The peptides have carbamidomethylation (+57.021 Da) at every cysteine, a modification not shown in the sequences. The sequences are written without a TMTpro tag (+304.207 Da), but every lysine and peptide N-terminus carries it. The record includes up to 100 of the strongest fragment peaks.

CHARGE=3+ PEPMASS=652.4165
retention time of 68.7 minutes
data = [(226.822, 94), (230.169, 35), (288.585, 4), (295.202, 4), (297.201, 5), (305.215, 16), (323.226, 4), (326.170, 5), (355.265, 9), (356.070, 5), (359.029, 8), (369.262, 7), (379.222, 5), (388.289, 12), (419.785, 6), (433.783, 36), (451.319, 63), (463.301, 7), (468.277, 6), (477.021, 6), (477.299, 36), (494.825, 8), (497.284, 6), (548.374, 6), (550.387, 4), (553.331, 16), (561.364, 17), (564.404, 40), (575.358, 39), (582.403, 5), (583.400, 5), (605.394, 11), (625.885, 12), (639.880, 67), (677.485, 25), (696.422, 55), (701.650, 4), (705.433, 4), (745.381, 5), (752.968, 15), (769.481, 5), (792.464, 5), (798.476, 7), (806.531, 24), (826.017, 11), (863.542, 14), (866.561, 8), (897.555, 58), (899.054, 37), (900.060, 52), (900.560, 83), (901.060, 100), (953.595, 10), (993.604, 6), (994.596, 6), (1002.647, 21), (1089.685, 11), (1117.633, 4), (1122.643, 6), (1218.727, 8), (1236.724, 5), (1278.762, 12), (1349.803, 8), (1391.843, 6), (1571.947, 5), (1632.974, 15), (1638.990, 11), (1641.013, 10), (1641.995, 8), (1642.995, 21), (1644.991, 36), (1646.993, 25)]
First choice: KESPVELLK, confident
Modified residues: only the fixed ones
Calculated monoisotopic mass: 1954.2284 Da
Precursor error: -0.4 ppm
Bonds covered: 7 of 8
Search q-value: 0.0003
Protein match: Ribosomal protein uS12 methylthiotransferase RimO (rimO, Q6MGT1)
Taxon: Bdellovibrio bacteriovorus
Identified fragments:
- 305.22: cleaved tag
- 326.17: internal PVE
- 369.26: b1(2+)
- 433.78: b2(2+)
- 451.32: y1
- 477.30: b3(2+)
- 564.40: y2
- 575.36: b5(2+)
- 639.88: b6(2+)
- 677.49: y3
- 696.42: b7(2+)
- 752.97: b8(2+)
- 806.53: y4
- 866.56: b2
- 953.60: b3
- 1002.65: y6
- 1089.69: y7
- 1218.73: y8
- 1278.76: b6
- 1391.84: b7

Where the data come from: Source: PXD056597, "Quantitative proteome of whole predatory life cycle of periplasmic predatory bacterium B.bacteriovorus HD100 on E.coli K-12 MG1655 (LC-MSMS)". The sample derives from Bdellovibrio bacteriovorus HD100. The sample: strain: HD100 and K-12 MG1655; material: cell pellet; genotype: wild type; medium: Ca/HEPES buffer. Proteins were proteolysed with trypsin. Instrument | Orbitrap Fusion Lumos.